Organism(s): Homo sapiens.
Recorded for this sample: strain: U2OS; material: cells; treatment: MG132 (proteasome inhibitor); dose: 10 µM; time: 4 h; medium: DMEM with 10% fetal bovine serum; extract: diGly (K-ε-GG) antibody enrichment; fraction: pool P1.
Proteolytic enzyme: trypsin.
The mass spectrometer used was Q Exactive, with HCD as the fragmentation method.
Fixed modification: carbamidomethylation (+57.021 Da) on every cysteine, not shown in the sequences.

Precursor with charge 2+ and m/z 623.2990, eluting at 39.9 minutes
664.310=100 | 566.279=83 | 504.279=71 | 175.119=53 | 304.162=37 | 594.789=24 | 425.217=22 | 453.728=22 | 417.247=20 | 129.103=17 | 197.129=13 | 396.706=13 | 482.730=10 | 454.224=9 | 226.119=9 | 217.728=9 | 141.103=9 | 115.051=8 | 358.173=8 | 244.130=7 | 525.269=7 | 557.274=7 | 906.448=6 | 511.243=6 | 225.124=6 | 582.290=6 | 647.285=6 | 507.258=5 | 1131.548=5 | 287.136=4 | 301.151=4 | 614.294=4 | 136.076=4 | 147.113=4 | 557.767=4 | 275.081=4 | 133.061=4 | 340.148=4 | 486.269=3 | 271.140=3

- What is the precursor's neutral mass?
  Subtract 1.00728 from the m/z and multiply the result by 2: 1244.583 Da.

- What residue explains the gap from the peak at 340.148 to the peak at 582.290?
  Peak-to-peak difference 242.142; matches lysine (K) with a diglycine remnant of ubiquitin, residue mass 242.138.

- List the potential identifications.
  [Gln->pyro-Glu]-QLDK[GG]CSIER
Reliability: 0.99

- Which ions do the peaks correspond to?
  175.119 = y1 | 197.129 = a2 | 225.124 = b2 | 244.130 = y4-NH3++ | 287.136 = y2-NH3 | 304.162 = y2 | 340.148 = b3 | 358.173 = internal-DK[GG] | 417.247 = y3 | 453.728 = y6++ | 486.269 = y4-H2O | 504.279 = y4 | 511.243 = y7++ | 582.290 = b4 | 614.294 = prec-H2O++ | 647.285 = y5-NH3 | 664.310 = y5 | 906.448 = y6

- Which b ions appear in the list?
  b2, b3 and b4.